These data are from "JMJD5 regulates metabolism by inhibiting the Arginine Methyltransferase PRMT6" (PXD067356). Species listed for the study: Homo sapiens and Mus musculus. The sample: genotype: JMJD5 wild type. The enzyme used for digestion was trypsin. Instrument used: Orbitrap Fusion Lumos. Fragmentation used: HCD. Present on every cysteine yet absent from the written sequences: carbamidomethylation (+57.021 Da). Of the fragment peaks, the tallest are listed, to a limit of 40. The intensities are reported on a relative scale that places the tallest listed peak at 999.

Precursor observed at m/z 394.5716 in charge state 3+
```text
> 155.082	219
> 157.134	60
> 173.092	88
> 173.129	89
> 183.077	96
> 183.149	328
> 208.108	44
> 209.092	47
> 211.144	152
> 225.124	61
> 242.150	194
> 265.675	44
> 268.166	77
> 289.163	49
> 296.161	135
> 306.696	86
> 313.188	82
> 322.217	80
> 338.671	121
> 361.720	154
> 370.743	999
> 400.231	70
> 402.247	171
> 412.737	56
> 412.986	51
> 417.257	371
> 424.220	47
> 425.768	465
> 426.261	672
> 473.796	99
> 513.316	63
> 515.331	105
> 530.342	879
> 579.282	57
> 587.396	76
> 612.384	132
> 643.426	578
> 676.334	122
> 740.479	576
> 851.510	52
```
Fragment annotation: a2 (173.092) | b2-H2O (183.077) | int. PL-CO (183.149) | int. PL (211.144) | int. LQ (242.150) | y4^2 (265.675) | b3-H2O (296.161) | int. ALQ (313.188) | y5^2 (322.217) | y6^2 (370.743) | y3-NH3 (400.231) | y3 (417.257) | b4-H2O (424.220) | y7-NH3^2 (426.261) | y4-NH3 (513.316) | y4 (530.342) | y5 (643.426) | y6 (740.479) | y7-NH3 (851.510)
Possible sequences:
  EALQPLINRK 90%
Formula: C52H92N16O15
Cleavages seen: 4 of 9